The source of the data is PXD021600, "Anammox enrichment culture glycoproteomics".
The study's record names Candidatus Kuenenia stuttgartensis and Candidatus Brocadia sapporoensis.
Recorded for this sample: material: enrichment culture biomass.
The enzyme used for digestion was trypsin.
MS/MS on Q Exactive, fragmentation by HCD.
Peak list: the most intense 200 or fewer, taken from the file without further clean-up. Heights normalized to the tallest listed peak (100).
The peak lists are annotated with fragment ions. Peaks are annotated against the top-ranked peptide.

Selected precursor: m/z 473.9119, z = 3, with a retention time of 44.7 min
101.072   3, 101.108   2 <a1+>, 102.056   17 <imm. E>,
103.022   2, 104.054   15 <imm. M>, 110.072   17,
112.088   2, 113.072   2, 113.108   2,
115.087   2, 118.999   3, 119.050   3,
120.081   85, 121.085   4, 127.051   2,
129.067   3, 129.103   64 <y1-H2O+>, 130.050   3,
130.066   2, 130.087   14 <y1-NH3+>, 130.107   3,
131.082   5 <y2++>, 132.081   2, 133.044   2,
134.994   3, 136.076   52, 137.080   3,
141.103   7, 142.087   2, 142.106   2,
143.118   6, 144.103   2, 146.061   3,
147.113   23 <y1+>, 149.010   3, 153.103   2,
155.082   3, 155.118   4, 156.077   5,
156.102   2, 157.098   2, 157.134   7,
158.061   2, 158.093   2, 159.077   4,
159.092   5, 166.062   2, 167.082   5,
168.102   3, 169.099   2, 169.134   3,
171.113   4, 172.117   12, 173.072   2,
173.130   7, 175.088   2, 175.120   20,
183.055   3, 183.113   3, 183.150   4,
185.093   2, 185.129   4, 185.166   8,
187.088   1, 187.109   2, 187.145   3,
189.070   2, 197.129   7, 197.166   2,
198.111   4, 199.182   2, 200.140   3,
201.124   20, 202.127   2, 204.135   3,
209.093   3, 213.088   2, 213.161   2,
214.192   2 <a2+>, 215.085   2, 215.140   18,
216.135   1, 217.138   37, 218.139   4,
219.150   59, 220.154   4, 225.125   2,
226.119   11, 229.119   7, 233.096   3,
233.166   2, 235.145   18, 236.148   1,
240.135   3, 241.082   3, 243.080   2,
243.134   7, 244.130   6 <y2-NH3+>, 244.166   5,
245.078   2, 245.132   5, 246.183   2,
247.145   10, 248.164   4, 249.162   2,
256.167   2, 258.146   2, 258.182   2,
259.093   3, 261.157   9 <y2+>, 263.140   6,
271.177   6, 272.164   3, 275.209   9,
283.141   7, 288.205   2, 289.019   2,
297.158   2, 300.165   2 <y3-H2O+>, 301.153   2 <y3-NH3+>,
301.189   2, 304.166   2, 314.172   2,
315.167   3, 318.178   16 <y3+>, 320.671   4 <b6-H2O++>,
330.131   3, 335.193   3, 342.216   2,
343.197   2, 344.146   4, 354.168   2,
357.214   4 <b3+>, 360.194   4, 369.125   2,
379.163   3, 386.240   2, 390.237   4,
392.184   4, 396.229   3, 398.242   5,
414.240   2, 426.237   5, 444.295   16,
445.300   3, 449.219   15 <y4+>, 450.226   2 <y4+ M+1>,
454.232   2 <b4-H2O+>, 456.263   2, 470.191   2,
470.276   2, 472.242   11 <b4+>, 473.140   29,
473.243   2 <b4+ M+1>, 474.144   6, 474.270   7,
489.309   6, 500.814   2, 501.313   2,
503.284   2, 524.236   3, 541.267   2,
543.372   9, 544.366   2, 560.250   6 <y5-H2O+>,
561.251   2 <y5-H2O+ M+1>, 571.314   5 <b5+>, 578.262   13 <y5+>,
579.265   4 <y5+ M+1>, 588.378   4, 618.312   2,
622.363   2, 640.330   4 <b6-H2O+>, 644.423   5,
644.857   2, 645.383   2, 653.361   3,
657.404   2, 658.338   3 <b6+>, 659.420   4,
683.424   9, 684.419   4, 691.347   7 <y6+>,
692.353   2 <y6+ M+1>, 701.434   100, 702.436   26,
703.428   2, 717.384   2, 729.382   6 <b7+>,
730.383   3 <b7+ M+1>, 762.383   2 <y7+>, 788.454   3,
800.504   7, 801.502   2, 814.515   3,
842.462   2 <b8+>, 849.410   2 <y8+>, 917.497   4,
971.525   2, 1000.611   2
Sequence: KIDDVSALEMGNK [confident]
Theoretical neutral mass: 1418.7075 Da
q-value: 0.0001
Protein match: Flagellar assembly factor FliW (fliW, Q1Q2S4)
Residues: 81-93
Organism: Kuenenia stuttgartiensis
Observed mass: 1418.714 Da
Stretches of unproven order: K1-D3
Probably co-isolated: YVEIEEAVVDKK, 3+, precursor 474.59. Ions: 263.140: b2+; 275.209: y2+; 390.237: y3+; 392.184: b3+; 489.309: y4+; 588.378: y5+; 788.454: y7+; 917.497: y8+